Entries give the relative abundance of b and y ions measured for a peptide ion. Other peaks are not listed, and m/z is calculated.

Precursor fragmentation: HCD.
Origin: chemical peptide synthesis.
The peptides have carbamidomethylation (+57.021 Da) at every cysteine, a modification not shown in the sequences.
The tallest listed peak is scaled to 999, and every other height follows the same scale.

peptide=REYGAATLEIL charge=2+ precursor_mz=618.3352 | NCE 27
991.484=999 [b9]
245.186=250 [y2]
749.358=230 [b7]
862.442=220 [b8]
496.246=200 [b9++]
132.102=170 [y1]
431.725=110 [b8++]
648.310=110 [b6]
1104.568=100 [b10]
375.182=70 [b7++]
552.788=70 [b10++]
577.273=40 [b5]
374.229=10 [y3]

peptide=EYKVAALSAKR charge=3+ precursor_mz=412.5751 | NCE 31
461.283=999 [y4]
374.251=270 [y3]
175.119=230 [y1]
231.145=220 [y4++]
574.367=150 [y5]
358.724=140 [y7++]
472.306=130 [y9++]
303.214=120 [y2]
408.259=120 [y8++]
716.441=120 [y7]
287.687=110 [y5++]
323.206=80 [y6++]
645.404=70 [y6]
662.351=50 [b6]
815.510=40 [y8]
187.629=30 [y3++]
520.277=20 [b4]
591.314=20 [b5]
553.838=10 [y10++]

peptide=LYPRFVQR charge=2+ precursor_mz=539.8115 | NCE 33
175.119=999 [y1]
401.738=881 [y6++]
904.504=470 [b7]
402.246=353 [y3]
549.314=333 [y4]
483.269=294 [y7++]
277.155=196 [b2]
802.468=137 [y6]
530.309=118 [b4]
776.445=118 [b6]
303.178=59 [y2]
677.377=20 [b5]

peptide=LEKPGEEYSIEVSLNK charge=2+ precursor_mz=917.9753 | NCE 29
1464.722=999 [y13]
796.912=629 [y14++]
732.864=280 [y13++]
261.156=180 [y2]
461.272=180 [y4]
243.134=110 [b2]
889.499=100 [y8]
560.340=90 [y5]
689.383=90 [y6]
1052.562=90 [y9]
1181.605=80 [y10]
1367.669=80 [y12]
1461.711=70 [b13]
374.240=60 [y3]
1275.610=60 [b11]
1374.679=60 [b12]
147.113=50 [y1]
371.229=50 [b3]
787.901=50 [b14++]
654.346=40 [b6]
802.467=40 [y7]
861.433=40 [y15++]
1033.484=40 [b9]
1310.647=40 [y11]
783.388=30 [b7]
1574.795=30 [b14]
468.282=20 [b4]
946.452=20 [b8]
1146.568=20 [b10]
1592.817=20 [y14]
1688.838=20 [b15]

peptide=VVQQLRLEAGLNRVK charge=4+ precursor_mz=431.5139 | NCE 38
698.923=999 [y12++]
634.893=809 [y11++]
516.325=599 [y4]
686.431=589 [y6]
147.113=529 [y1]
757.468=490 [y7]
762.952=410 [y13++]
578.352=260 [y10++]
629.409=230 [y5]
199.144=190 [b2]
343.719=150 [y6++]
886.510=120 [y8]
402.282=100 [y3]
999.595=100 [y9]
246.181=90 [y2]
315.208=90 [y5++]
379.238=90 [y7++]
500.301=60 [y9++]
526.314=60 [b14+++]
604.362=50 [b11++]
327.203=30 [b3]
455.261=30 [b4]

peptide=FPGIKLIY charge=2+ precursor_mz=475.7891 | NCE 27
402.255=999 [y7++]
182.081=240 [y1]
706.450=210 [y6]
769.497=170 [b7]
803.503=160 [y7]
656.413=90 [b6]
245.128=80 [b2]
295.165=50 [y2]
385.252=40 [b7++]
536.344=40 [y4]
543.329=20 [b5]
415.234=10 [b4]
649.428=10 [y5]